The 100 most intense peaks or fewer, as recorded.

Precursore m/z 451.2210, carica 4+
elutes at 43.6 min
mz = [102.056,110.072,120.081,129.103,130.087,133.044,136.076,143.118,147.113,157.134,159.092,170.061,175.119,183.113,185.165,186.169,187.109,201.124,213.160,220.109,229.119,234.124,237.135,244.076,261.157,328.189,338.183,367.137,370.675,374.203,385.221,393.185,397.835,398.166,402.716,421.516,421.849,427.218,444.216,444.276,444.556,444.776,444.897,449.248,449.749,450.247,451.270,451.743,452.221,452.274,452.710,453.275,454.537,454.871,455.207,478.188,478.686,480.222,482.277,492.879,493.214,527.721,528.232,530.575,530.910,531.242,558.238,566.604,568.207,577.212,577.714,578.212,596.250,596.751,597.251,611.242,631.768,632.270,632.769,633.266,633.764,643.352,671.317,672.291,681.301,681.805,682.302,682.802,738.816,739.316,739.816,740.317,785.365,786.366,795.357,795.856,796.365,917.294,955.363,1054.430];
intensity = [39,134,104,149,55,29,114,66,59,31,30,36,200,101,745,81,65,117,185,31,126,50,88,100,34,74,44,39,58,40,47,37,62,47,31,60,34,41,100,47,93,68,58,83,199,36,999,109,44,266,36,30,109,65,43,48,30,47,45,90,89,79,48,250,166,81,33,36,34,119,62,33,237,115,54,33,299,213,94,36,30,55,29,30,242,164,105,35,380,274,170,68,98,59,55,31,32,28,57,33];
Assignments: {"175.119": "y1+ +R", "955.363": "y6+", "478.188": "y6++", "1054.430": "y7+ +V", "527.721": "y7++", "596.250": "y8++ +H", "397.835": "y8+++", "631.768": "y9++ +A", "421.516": "y9+++", "681.301": "y10++ +V", "454.537": "y10+++", "738.816": "y11++ +D", "492.879": "y11+++", "795.357": "y12++ +L", "530.575": "y12+++", "213.160": "b2+ +LV", "672.291": "y10-H2O++", "185.165": "a2+", "201.124": "LD-CO internal", "229.119": "LD internal", "237.135": "HV internal", "328.189": "VLD internal", "102.056": "E immonium", "110.072": "H immonium", "133.044": "C(cam) immonium", "186.169": "a2+ 13C", "398.166": "y8+++ 13C", "421.849": "y9+++ 13C", "454.871": "y10+++ 13C", "455.207": "y10+++ 13C2", "478.686": "y6++ 13C", "493.214": "y11+++ 13C", "530.910": "y12+++ 13C", "531.242": "y12+++ 13C2", "596.751": "y8++ 13C", "597.251": "y8++ 13C2", "632.270": "y9++ 13C", "632.769": "y9++ 13C2", "633.266": "y9++ 13C3", "681.805": "y10++ 13C", "682.302": "y10++ 13C2", "682.802": "y10++ 13C3", "739.316": "y11++ 13C", "739.816": "y11++ 13C2", "740.317": "y11++ 13C3", "795.856": "y12++ 13C"}
Possible sequences:
- LVLDVAHVH[+57.0215]EHC[+57.0215]C[+57.0215]R (0.50)
- LVLDVAHVHE[+57.0215]HC[+57.0215]C[+57.0215]R (0.15)
- LVLDVAHVHEH[+57.0215]C[+57.0215]C[+57.0215]R (0.10)
Too few site-determining ions to place the modification firmly.
Precursor neutral mass: 1800.855 Da

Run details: Sample: Homo sapiens. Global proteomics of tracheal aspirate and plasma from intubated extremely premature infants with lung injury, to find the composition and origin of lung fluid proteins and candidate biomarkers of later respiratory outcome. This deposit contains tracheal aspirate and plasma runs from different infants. The sample: material: blood plasma; clinical group: intubated premature infant with lung injury. enzyme=trypsin. Fragmentation by HCD; spectra measured on Q Exactive.